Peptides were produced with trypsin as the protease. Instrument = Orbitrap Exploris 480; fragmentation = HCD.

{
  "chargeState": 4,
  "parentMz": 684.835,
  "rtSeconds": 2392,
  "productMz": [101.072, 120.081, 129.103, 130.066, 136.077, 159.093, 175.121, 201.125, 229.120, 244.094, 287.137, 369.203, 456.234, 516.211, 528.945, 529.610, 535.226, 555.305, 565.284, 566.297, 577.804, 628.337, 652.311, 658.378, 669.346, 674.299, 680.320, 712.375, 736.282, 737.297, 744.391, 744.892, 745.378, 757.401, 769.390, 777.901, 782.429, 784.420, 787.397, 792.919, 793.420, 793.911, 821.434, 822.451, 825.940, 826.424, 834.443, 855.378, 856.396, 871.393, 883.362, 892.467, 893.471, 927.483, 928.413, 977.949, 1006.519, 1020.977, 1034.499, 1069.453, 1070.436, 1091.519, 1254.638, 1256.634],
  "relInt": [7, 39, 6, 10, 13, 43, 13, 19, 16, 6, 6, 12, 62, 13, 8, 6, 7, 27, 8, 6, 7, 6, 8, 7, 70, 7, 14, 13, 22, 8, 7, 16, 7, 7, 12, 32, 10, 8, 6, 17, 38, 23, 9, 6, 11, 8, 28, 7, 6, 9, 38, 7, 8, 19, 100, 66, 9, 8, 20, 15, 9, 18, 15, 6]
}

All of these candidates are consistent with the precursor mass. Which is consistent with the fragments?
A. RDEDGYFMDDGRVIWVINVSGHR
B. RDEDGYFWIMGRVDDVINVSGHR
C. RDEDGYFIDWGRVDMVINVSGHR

B fits best. Ion types: b and y; matched: 14 for A, 18 for B and 14 for C.

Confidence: 0.99
Peaks accounted for:
imm(F)	120.081
imm(Y)	136.077
imm(W)	159.093
y1+	175.121
y3+	369.203
y4+	456.234
b4+	516.211
b8++	535.226
y5+	555.305
y6-NH3+	652.311
y6+	669.346
precursor-H2O++++	680.320
y13++	712.375
y14-NH3++	769.390
y14++	777.901
y7+	782.429
y15-NH3++	825.940
y15++	834.443
b7+	883.362
y16++	927.483
b15++	928.413
b16++	977.949
b17++	1034.499
b8+	1069.453
b18++	1091.519